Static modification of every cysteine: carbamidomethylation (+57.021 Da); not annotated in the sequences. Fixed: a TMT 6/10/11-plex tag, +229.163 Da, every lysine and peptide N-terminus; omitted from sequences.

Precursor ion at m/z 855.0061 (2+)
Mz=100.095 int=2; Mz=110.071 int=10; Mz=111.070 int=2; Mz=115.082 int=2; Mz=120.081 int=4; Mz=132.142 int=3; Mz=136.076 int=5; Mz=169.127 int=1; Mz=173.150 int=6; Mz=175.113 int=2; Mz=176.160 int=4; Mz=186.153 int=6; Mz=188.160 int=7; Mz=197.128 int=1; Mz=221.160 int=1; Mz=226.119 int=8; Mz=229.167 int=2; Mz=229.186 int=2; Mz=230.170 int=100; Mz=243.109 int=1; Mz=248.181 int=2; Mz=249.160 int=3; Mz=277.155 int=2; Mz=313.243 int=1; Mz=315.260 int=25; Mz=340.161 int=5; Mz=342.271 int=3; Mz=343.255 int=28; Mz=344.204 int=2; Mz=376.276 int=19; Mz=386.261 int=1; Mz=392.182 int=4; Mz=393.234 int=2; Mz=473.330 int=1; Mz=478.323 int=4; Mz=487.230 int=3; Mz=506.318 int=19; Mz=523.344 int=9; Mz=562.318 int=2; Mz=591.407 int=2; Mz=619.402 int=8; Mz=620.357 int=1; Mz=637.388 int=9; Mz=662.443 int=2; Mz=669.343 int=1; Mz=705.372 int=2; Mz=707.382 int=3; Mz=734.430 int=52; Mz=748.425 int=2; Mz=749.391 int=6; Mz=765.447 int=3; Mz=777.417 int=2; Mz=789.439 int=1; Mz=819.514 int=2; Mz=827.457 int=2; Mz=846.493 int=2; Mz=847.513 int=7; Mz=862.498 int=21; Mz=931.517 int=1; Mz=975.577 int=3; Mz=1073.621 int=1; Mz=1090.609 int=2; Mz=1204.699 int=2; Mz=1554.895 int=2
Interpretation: IYLDLPQNFK, 0.99
Chemical formula: C76[13C]8H131N15[15N]2O20; Error: +0.6 ppm; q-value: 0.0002; Protein: E3 ubiquitin-protein ligase RNF14 (RNF14, Q9UBS8); Residues the ladder does not order: none
Identified fragments: whole tag = 230.170, b4 = 734.430, b1 = 343.255, a1 = 315.260, y5 = 862.498, b2 = 506.318, y1 = 376.276, y3 = 637.388, y2 = 523.344, b3 = 619.402, PQ internal = 226.119, b5 = 847.513, imm. Y = 136.076, PQN internal = 340.161, a2 = 478.323, YLD internal = 392.182, imm. F = 120.081, YL-CO internal = 249.160, y6 = 975.577, PQNF internal = 487.230, y4 = 765.447, a3 = 591.407, YL internal = 277.155, a5 = 819.514, precursor-NH3^2 = 846.493, y7 = 1090.609, y4-NH3 = 748.425, QN internal = 243.109, y3-NH3 = 620.357

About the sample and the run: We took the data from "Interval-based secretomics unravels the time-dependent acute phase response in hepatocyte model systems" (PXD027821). Origin (species): Homo sapiens. Conditions of this sample: material: secretome (cell culture supernatant). Digestion: trypsin. The data come from Q Exactive.